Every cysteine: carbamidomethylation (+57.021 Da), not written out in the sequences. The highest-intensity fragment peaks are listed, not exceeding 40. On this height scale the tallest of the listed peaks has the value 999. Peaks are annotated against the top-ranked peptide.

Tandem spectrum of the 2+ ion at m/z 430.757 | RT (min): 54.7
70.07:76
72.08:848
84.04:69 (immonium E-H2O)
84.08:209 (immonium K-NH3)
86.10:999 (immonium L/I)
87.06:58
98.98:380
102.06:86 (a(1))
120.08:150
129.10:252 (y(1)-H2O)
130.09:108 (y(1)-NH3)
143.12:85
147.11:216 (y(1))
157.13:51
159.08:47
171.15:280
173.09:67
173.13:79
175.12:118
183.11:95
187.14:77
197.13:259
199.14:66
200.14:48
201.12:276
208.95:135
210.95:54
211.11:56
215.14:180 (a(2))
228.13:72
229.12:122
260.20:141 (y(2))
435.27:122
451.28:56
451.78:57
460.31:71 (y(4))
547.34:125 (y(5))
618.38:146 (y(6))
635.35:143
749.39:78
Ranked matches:
1) ELASSILK (very strong)
PTMs: none
Matched intensity: 40%
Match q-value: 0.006
Protein: Serine/threonine protein kinase KIN1 (KIN1, P13185)
Protein positions: 1053-1060
Protein's organism: Saccharomyces cerevisiae
Observed mass: 859.499 Da

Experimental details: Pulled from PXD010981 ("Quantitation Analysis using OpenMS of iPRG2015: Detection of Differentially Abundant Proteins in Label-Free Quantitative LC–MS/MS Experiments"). Source species: Saccharomyces cerevisiae. Yeast tryptic digest (200 ng) spiked with six protein digests; reduced, iodoacetamide-alkylated, trypsin digested; 110 min C18 nanoLC gradient on Easy-nLC 1000; Q Exactive DDA top-10 HCD, profile mode. Experimental condition: strain: S288c (ATCC 204508); material: tryptic digest of whole cells with spiked-in protein digests; spike-in mixture: sample 1. The protease here was trypsin. Note that the data were acquired on Q Exactive with HCD fragmentation.